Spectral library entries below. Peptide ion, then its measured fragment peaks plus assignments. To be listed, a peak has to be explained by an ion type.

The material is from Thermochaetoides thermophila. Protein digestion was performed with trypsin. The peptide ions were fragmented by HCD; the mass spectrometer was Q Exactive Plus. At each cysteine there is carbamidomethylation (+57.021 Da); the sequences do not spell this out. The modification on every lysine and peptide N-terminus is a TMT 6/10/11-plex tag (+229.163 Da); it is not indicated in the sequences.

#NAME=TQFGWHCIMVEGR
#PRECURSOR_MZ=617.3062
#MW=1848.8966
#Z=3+
m/z	Abund	Annotation
110.071	60	Imm-H
120.080	6	Imm-F
133.043	3	Imm-C(cam)
158.092	4	y1-NH3
159.091	23	Imm-W
175.119	8	y1
215.113	3	y2-NH3
230.170	9	intact tag
232.140	25	y2
246.126	4	int(CI-CO)
274.121	5	int(CI)
298.096	6	int(HC)
331.217	4	b1
361.182	5	y3
405.162	4	int(CIM)
459.275	14	b2
460.249	11	y4
493.755	21	b6 2+
501.236	21	y8 2+
573.770	26	b7 2+
578.348	4	a3
591.291	41	y5
606.344	12	b3
611.632	2	parent-NH3 3+
630.311	11	b8 2+
663.365	60	b4
695.832	6	b9 2+
704.375	52	y6
809.894	2	b11 2+
821.450	42	a5
846.389	3	y7-H2O
847.380	5	y7-NH3
849.445	64	b5
864.405	100	y7
986.505	7	b6
1001.464	22	y8
1244.565	2	y10
$$$$
Posterior probability: 99%

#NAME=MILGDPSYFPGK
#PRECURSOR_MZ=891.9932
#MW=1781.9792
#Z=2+
m/z	Abund	Annotation
120.080	12	Imm-F
136.075	8	Imm-Y
230.170	53	intact tag
333.214	12	a1
348.153	4	int(PSY)
361.210	39	b1
376.275	18	y1
433.298	4	y2
446.298	8	a2
474.293	29	b2
530.349	73	y3
559.382	4	a3
587.375	20	b3
644.399	11	b4
677.418	21	y4
759.425	100	b5
840.477	5	y5
927.514	4	y6
943.508	10	b7
1024.564	72	y7
1078.575	8	a8
1106.570	12	b8
1196.609	12	y9
1253.640	12	b9
1309.691	7	y10
1310.706	8	y10 M+1
1422.784	6	y11
$$$$
Posterior probability: 99%

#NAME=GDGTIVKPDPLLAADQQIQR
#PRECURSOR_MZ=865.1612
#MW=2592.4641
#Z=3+
m/z	Abund	Annotation
175.118	3	y1
230.170	11	intact tag
402.218	5	b2
560.286	2	b4
565.351	14	b7 2+
671.391	100	b9 2+
673.375	6	b5
776.460	5	b11 2+
833.003	3	b12 2+
859.160	1	parent-H2O 3+
868.520	3	b13 2+
911.517	2	y14 2+
929.479	4	y8
961.553	6	b15 2+
1042.561	3	y9
1096.629	3	y18 2+
1235.681	1	y11-NH3
1252.698	42	y11
1464.776	4	y13
$$$$
Posterior probability: 99%

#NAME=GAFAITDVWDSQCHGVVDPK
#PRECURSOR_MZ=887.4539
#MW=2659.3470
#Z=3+
m/z	Abund	Annotation
110.071	37	Imm-H
120.080	15	Imm-F
159.091	19	Imm-W
230.170	46	intact tag
376.275	25	y1
473.327	100	y2
490.789	8	y7 2+
576.334	17	b4
588.353	8	y3
687.422	13	y4
689.417	13	b5
843.513	18	y6
881.784	9	parent-NH3 3+
905.494	28	b7
937.934	15	b15 2+
987.466	9	b16 2+
1004.564	19	b8
1034.001	7	y16-H2O 2+
1034.505	12	y16-NH3 2+
1037.006	6	b17 2+
1094.523	21	b18 2+
1190.640	7	b9
1305.657	12	b10
$$$$
Posterior probability: 99%

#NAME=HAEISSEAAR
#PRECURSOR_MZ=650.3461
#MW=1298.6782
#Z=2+
m/z	Abund	Annotation
110.071	6	Imm-H
112.087	5	Imm-R-NH3
158.092	10	y1-NH3
175.118	48	y1
229.129	8	y2-NH3
230.170	82	intact tag
246.156	7	y2
288.119	4	int(SEA)
300.166	9	y3-NH3
317.192	33	y3
339.233	17	a1
367.228	41	b1
384.216	4	b5 2+
438.265	21	b2
483.249	13	b7-H2O 2+
492.253	11	b7 2+
527.772	8	b8 2+
533.267	4	y5
539.313	5	a3
567.307	37	b3
620.298	17	y6
641.339	32	parent-H2O 2+
652.395	5	a4
680.394	20	b4
733.384	29	y7
767.422	12	b5
844.417	4	y8-H2O
854.454	9	b6
862.425	36	y8
933.462	100	y9
955.501	7	a7
965.480	7	b7-H2O
983.498	37	b7
1054.533	27	b8
1125.561	25	b9
$$$$
Posterior probability: 99%